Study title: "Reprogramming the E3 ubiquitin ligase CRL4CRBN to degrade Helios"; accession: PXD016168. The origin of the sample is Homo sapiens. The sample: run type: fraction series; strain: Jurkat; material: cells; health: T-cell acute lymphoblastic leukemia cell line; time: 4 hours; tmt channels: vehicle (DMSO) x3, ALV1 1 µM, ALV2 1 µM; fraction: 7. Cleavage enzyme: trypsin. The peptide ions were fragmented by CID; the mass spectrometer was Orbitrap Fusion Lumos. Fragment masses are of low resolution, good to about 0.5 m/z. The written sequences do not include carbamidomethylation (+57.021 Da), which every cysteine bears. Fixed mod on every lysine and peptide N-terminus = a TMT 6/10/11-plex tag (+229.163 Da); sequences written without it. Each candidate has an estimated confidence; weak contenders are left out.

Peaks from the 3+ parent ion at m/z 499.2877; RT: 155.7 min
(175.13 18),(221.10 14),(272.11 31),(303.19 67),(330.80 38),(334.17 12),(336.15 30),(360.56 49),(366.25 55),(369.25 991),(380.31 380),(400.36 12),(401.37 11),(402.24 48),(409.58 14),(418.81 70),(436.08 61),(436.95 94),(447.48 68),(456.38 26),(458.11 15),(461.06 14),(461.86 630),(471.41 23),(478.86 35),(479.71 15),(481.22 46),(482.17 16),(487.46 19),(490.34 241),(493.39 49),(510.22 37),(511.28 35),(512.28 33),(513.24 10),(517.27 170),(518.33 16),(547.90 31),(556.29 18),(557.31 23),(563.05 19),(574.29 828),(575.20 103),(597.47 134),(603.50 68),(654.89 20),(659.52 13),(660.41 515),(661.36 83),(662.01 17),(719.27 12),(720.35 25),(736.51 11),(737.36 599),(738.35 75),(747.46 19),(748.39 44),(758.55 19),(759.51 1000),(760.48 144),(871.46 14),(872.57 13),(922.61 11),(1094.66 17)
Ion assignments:
mz,ion
303.19,y2
402.24,y3
517.27,y4
574.29,y5
737.36,y6
369.25,y6^2
418.81,y7^2
447.48,y8^2
456.38,b2
603.50,b3
660.41,b4
759.51,b5
380.31,b5^2
461.86,b6^2
490.34,b7^2
547.90,b8^2
597.47,b9^2
557.31,y5-NH3
720.35,y6-NH3
481.22,b7-H2O^2
493.39,precursor-H2O^3
518.33,y4 isotope
575.20,y5 isotope
738.35,y6 isotope
760.48,b5 isotope
First choice: ILFGVYGDVQR (99%)
Mods: only the fixed ones; Calculated mass: 1494.8398 Da; Precursor mass error: +1.0 ppm; Share of listed intensity explained: 86%; Cleavages seen: 8 of 10; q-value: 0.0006; From protein: Polypyrimidine tract-binding protein 1 (PTBP1, P26599); Organism: Homo sapiens; Precursor neutral mass: 1494.841 Da; Termini: one end was not made by the enzyme